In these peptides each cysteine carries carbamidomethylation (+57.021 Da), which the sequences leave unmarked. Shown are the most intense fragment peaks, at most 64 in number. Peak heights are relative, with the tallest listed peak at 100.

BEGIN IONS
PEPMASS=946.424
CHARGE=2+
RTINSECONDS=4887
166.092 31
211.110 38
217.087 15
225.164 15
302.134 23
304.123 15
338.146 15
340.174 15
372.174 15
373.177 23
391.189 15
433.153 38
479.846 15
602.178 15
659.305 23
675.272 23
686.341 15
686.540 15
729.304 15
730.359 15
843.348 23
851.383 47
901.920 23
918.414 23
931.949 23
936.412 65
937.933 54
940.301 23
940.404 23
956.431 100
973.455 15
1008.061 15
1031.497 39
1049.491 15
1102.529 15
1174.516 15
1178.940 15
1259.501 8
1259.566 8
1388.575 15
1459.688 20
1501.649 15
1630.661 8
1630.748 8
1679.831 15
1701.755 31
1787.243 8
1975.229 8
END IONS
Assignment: SEDTPNGAALSTDEIEATA [very likely]
Matched intensity: 44% | Measured neutral mass: 1890.833 Da | Residues the ladder does not order: S1-T4, P5-A9, S11-E14, E16-A17, T18-A19
Peak labels:
- 391.19: y4
- 936.41: y9
- 1049.49: y10
- 1459.69: y15
- 433.15: b4
- 843.35: b9
- 956.43: b10
- 1388.58: b14
- 1501.65: b15
- 1701.76: b17
- 373.18: y4-H2O
- 918.41: y9-H2O
- 1031.50: y10-H2O
- 1102.53: y11-H2O
- 302.13: internal EAT
- 372.17: internal EIE

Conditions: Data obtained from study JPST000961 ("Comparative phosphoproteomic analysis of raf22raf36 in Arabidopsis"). organism=Arabidopsis thaliana. Digestion enzyme: trypsin. MS used: TripleTOF 5600.